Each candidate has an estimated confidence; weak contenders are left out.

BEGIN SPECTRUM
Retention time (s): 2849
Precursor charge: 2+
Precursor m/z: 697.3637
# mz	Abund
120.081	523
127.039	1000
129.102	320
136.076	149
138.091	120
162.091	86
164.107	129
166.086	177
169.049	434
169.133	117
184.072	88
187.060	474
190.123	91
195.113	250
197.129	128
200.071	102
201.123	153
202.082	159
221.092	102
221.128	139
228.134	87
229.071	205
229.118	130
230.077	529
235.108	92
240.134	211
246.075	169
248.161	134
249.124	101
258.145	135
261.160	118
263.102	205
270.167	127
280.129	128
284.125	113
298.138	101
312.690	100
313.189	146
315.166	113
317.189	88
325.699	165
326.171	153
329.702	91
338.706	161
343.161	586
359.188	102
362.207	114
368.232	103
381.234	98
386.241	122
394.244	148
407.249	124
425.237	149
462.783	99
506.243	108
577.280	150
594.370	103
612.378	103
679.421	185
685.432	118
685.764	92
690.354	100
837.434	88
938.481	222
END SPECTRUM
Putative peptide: NDLITFLAEETK
Chance of being right: 0.99
Mods: none; Matched intensity: 28%; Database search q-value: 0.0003; From protein: Cytochrome c (AA0117_g7486, A0A177E083); Precursor neutral mass: 1392.713 Da; Order not shown by the fragments: N1-D2, F6-L7, T11-K12
Marked peaks:
mz,ion
343.161,b3
230.077,b2
120.081,imm F
129.102,y1-H2O
938.481,y8
202.082,a2
577.280,y5
248.161,y2
362.207,int. ITF
315.166,a3
506.243,y4
359.188,y3-H2O
837.434,y7

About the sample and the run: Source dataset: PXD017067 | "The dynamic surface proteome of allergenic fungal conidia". The study profiles surface-exposed and secreted proteins of allergenic fungal conidia by trypsin shaving, comparing the Aspergillus fumigatus surface proteome across growth temperatures and germination stages, and extends the comparison to Alternaria alternata, Penicillium rubens and Cladosporium herbarum. Sample details: organism: Alternaria alternata; material: resting conidia. Protease: trypsin. The measurements were made on Q Exactive.